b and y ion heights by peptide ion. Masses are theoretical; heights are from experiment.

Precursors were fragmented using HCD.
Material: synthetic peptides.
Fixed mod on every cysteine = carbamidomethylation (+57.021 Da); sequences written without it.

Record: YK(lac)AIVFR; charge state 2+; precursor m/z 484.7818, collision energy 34
605.377 (100) = y5, 175.119 (50) = y1
805.493 (25) = y6, 534.340 (19) = y4
364.187 (12) = b2, 421.256 (10) = y3
435.224 (7) = b3, 322.187 (5) = y2

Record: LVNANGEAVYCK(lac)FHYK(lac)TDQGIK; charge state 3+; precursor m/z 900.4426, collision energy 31
327.203 (100) = b3, 213.160 (94) = b2
445.277 (80) = y4, 1161.590 (38) = y9
1024.531 (37) = y8, 147.113 (37) = y1
661.352 (35) = y6, 861.468 (32) = y7
398.240 (30) = b4, 317.218 (27) = y3
560.304 (26) = y5, 1308.658 (24) = y10
1094.523 (10) = y17 2+, 698.347 (8) = b7
654.833 (7) = y10 2+, 1019.988 (7) = b16 2+
581.299 (7) = y9 2+, 1191.546 (7) = b11
260.197 (6) = y2, 1508.774 (6) = y11
512.283 (5) = b5, 965.972 (4) = y14 2+
569.304 (4) = b6, 769.384 (2) = b8
1128.026 (2) = b18 2+, 1391.662 (2) = b12
769.869 (1) = b13 2+

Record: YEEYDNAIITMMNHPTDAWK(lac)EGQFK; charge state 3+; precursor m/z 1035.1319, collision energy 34
293.113 (100) = b2, 1378.664 (63) = y11
147.113 (40) = y1, 422.156 (31) = b3
479.261 (30) = y4, 608.304 (26) = y5
294.181 (22) = y2, 1281.611 (18) = y10
1065.536 (16) = y8, 808.420 (14) = y6

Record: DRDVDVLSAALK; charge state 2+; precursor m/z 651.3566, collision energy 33
1042.516 (100) = b10, 147.113 (54) = y1
260.197 (39) = y2, 971.479 (37) = b9
1155.600 (36) = b11, 700.326 (35) = b6
601.258 (32) = b5, 593.843 (30) = y11 2+
813.410 (23) = b7, 450.725 (19) = b8 2+
900.442 (18) = b8, 331.234 (16) = y3
407.209 (11) = b7 2+, 489.303 (11) = y5
402.271 (8) = y4, 701.456 (8) = y7
816.483 (6) = y8, 486.231 (6) = b4
486.243 (6) = b9 2+, 1030.578 (5) = y10
272.135 (5) = b2, 387.162 (5) = b3
602.387 (5) = y6, 521.762 (4) = b10 2+
915.551 (3) = y9, 350.667 (2) = b6 2+

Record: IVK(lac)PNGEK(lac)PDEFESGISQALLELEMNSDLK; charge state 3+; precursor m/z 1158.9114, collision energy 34
413.276 (100) = b3, 1078.509 (99) = y9
1010.552 (98) = b8, 1191.593 (82) = y10
949.466 (71) = y8, 1304.677 (71) = y11
707.339 (67) = y6, 576.299 (56) = y5
836.382 (54) = y7, 1590.804 (43) = y14
1375.714 (40) = y12, 462.256 (39) = y4
810.436 (38) = b7, 260.197 (35) = y2
1351.674 (21) = b11, 147.113 (18) = y1
375.224 (16) = y3, 1503.772 (12) = y13
213.160 (12) = b2, 1771.839 (8) = b15
1498.742 (8) = b12, 1222.631 (6) = b10
624.372 (6) = b5, 1086.029 (5) = b19 2+
1107.604 (5) = b9, 1847.942 (5) = y17
1714.817 (4) = b14, 681.393 (4) = b6

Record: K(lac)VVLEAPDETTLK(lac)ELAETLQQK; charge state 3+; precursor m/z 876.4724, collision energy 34
817.441 (100) = y7, 1059.568 (89) = y9
399.260 (80) = b3, 930.525 (75) = y8
712.424 (75) = b6, 300.192 (65) = b2
617.362 (64) = y5, 746.404 (60) = y6
1259.684 (56) = y10, 147.113 (51) = y1
403.230 (47) = y3, 275.171 (36) = y2
641.387 (36) = b5, 1053.546 (29) = b9
516.314 (27) = y4, 1368.726 (24) = b12
512.344 (17) = b4, 1372.768 (15) = y11
924.504 (8) = b8

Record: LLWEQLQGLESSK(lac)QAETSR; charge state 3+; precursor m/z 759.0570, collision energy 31
175.119 (100) = y1, 691.337 (92) = y6
563.278 (77) = y5, 1065.517 (49) = y9
492.241 (49) = y4, 363.199 (46) = y3
891.453 (39) = y7, 1194.560 (36) = y10
670.356 (35) = b5, 262.151 (32) = y2
227.175 (29) = b2, 446.230 (22) = y7 2+
911.499 (22) = b7, 413.255 (21) = b3
978.485 (18) = y8, 968.520 (16) = b8
1364.665 (15) = y12, 783.440 (13) = b6
1210.647 (9) = b10, 803.408 (4) = y14 2+
1492.724 (3) = y13, 867.437 (3) = y15 2+
346.172 (2) = y6 2+, 597.784 (2) = y10 2+
1384.711 (2) = b12